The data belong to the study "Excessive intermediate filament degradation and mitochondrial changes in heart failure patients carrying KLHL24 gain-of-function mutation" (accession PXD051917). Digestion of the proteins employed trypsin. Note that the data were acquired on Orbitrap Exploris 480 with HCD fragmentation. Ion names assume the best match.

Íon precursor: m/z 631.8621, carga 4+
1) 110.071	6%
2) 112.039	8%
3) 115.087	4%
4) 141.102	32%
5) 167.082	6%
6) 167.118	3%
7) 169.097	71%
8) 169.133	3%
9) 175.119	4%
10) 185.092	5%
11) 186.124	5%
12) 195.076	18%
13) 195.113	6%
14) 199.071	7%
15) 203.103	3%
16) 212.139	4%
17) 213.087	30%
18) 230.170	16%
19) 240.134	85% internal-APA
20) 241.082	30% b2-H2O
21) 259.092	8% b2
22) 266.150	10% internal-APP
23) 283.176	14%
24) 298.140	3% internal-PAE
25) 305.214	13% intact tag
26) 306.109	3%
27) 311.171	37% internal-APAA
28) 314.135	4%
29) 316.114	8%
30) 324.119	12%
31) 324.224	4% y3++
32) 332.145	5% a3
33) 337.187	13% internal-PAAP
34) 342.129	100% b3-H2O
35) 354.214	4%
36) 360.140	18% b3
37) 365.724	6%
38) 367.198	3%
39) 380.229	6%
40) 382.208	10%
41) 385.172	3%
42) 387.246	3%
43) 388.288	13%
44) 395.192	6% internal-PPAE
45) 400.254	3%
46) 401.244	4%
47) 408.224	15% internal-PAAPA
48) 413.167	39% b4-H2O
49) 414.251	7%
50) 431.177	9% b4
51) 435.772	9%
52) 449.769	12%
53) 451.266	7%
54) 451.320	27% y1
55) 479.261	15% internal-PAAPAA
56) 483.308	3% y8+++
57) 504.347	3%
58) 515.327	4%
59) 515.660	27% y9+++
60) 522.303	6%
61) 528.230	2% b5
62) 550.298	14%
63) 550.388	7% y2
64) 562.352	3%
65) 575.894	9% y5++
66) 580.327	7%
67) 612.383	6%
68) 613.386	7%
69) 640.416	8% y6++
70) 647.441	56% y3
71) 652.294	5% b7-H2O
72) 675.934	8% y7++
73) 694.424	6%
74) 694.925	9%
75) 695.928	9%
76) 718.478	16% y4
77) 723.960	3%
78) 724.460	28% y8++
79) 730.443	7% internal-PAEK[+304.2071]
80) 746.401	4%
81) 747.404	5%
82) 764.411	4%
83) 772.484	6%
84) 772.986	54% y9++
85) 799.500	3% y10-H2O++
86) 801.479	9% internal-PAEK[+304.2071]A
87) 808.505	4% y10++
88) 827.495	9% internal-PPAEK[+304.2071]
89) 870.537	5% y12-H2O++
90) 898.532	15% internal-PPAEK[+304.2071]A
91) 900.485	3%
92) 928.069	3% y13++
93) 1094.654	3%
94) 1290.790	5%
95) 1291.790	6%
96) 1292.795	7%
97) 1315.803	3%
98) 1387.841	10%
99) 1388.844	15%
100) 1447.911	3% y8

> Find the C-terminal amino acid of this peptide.
K (lysine).

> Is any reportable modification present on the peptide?
Yes. Modification list: acetylation on the N-terminus, a TMTpro tag on K16 and a TMTpro tag on K20.

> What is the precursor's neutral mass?
Multiplying (m/z − 1.00728) by 4 gives a neutral mass of 2523.419 Da.

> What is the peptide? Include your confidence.
1. [+42.0106]-SETAPAAPAAAPPAEK[+304.2071]APVK[+304.2071], probability 0.99